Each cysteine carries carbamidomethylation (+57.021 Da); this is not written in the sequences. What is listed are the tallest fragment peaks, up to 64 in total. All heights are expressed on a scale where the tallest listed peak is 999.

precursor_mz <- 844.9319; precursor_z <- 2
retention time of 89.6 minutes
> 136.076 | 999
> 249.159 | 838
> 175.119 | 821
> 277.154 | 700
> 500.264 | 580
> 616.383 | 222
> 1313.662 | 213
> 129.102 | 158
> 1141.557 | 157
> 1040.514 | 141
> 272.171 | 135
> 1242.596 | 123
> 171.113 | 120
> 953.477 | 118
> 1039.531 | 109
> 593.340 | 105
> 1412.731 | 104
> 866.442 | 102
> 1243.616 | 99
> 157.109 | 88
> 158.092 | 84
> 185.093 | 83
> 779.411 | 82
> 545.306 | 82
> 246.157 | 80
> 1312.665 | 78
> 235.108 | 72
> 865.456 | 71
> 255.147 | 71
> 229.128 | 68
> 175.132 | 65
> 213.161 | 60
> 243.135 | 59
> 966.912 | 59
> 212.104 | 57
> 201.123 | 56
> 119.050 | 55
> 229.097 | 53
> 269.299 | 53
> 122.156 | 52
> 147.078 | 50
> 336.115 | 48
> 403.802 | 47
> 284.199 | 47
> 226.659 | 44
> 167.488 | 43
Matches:
- YLVATTSSSGQ(deam)AYIAR, very likely
Mods: deamidation on Q11; Molecular formula: C74H117N19O26; Theoretical neutral mass: 1687.8417 Da; Mass error: +4.5 ppm; Cleavages seen: 10 of 15; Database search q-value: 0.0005; Observed mass: 1687.849 Da
Assignments:
> 136.076 | 999 Imm-Y
> 249.159 | 838 a2
> 175.119 | 821 y1
> 277.154 | 700 b2
> 500.264 | 580 unknown
> 616.383 | 222 unknown
> 1313.662 | 213 unknown
> 129.102 | 158 unknown
> 1141.557 | 157 y11
> 1040.514 | 141 y10
> 272.171 | 135 unknown
> 1242.596 | 123 y12
> 171.113 | 120 internal VA
> 953.477 | 118 y9
> 1039.531 | 109 unknown
> 593.340 | 105 y5
> 1412.731 | 104 unknown
> 866.442 | 102 y8
> 1243.616 | 99 unknown
> 157.109 | 88 y1-18
> 158.092 | 84 y1-17
> 185.093 | 83 unknown
> 779.411 | 82 y7
> 545.306 | 82 unknown
> 246.157 | 80 y2
> 1312.665 | 78 unknown
> 235.108 | 72 internal AY
> 865.456 | 71 unknown
> 255.147 | 71 unknown
> 229.128 | 68 y2-17
> 175.132 | 65 unknown
> 213.161 | 60 internal LV
> 243.135 | 59 unknown
> 966.912 | 59 unknown
> 212.104 | 57 unknown
> 201.123 | 56 unknown
> 119.050 | 55 unknown
> 229.097 | 53 unknown
> 269.299 | 53 unknown
> 122.156 | 52 unknown
> 147.078 | 50 unknown
> 336.115 | 48 unknown
> 403.802 | 47 unknown
> 284.199 | 47 internal LVA
> 226.659 | 44 unknown
> 167.488 | 43 unknown

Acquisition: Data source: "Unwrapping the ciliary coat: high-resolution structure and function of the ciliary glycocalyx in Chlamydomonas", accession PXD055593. The sample material stems from Chlamydomonas reinhardtii. Recorded for this sample: strain: M32; genotype: wild type; material: isolated cilia. The digest was prepared with trypsin. MS instrument: Q Exactive HF | fragmentation: HCD.